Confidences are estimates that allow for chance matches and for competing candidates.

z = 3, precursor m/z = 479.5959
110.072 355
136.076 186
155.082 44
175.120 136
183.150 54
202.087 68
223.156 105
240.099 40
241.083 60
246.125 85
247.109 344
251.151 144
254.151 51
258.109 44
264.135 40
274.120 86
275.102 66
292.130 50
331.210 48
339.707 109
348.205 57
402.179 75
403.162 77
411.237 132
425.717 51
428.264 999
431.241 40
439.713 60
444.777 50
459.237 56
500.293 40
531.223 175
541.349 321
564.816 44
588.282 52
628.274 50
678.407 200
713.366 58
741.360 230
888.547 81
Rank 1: QYQEPLHLPGVR
Confidence: confident
Not ruled out: -
Calculated mass: 1435.7572 Da; Error: +6.0 ppm; Explained intensity: 82%; Protein match: Propionyl-CoA carboxylase alpha chain, mitochondrial (PCCA, P05165); Organism: Homo sapiens; Residues whose order the peaks leave open: Q1-Y2, Q3-E4, P5-L6, G10-V11
Interpreted peaks: y_1 (175.12); y_3 (331.21); y_4 (428.26); y_5 (541.35); y_6 (678.41); y_6²⁺ (339.71); y_8 (888.55); y_8²⁺ (444.78); b_2 (292.13); y_4-NH3 (411.24); y_9-H2O²⁺ (500.29); y_10-NH3²⁺ (564.82); b_2-H2O (274.12); b_2-NH3 (275.10); b_3-H2O (402.18); b_3-NH3 (403.16); b_4-H2O (531.22); b_5-H2O (628.27); b_6-H2O (741.36); b_7-H2O²⁺ (439.71); a_2 (264.14); internal PG (155.08); internal LH-CO (223.16); internal QE-H2O (240.10); internal LH (251.15); internal PGV (254.15); internal QE (258.11); internal PLH (348.21); immonium H (110.07); immonium Y (136.08)

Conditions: Organism of origin: Homo sapiens. Spectra were acquired by HCD fragmentation.